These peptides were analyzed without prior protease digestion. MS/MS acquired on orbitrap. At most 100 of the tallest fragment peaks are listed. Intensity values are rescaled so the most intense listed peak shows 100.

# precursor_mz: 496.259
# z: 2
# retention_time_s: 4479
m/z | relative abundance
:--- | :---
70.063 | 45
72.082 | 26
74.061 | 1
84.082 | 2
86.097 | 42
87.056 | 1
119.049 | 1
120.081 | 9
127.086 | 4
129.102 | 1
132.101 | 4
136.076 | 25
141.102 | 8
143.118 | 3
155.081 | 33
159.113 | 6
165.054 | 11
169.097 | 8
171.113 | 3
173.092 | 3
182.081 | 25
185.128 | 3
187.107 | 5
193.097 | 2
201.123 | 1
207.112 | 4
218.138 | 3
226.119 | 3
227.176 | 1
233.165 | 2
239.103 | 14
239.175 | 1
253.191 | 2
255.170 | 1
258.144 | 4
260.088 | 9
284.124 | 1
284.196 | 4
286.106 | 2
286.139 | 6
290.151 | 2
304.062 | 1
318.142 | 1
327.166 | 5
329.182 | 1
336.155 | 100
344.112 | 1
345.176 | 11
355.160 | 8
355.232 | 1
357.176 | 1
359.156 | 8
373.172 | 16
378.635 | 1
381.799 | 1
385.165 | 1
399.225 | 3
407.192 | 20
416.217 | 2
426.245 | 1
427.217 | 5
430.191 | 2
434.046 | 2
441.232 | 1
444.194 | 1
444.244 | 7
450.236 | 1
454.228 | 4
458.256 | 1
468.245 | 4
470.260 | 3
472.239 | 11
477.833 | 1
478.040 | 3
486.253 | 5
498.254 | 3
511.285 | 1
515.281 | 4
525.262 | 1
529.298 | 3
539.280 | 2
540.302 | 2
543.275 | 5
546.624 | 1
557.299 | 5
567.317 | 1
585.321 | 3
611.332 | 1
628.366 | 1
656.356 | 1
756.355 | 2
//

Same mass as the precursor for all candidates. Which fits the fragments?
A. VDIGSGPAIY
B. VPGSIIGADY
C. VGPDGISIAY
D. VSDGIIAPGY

D, sequence VSDGIIAPGY.

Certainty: firm
Fragment annotation: 336.155 y3, 70.063 imm P, 86.097 imm L/I, 155.081 internal-PG, 72.082 imm V, 182.081 y1, 136.076 imm Y, 407.192 y4, 373.172 internal-SDGI, 239.103 y2, 472.239 b5, 260.088 internal-SDG, 359.156 b4, 169.097 b2-H2O, 444.244 a5, 159.113 a2, 286.139 internal-DGI, 187.107 b2, 127.086 internal-PG-CO, 454.228 b5-H2O, 284.196 internal-GII, 585.321 b6, 143.118 internal-GI-CO, 171.113 internal-GI, 226.119 internal-APG, 399.225 internal-DGII, 185.128 internal-IA, 656.356 b7, 284.124 b3-H2O, 318.142 y3-H2O, 628.366 a7, 567.317 b6-H2O, 355.232 internal-GIIA, 227.176 internal-II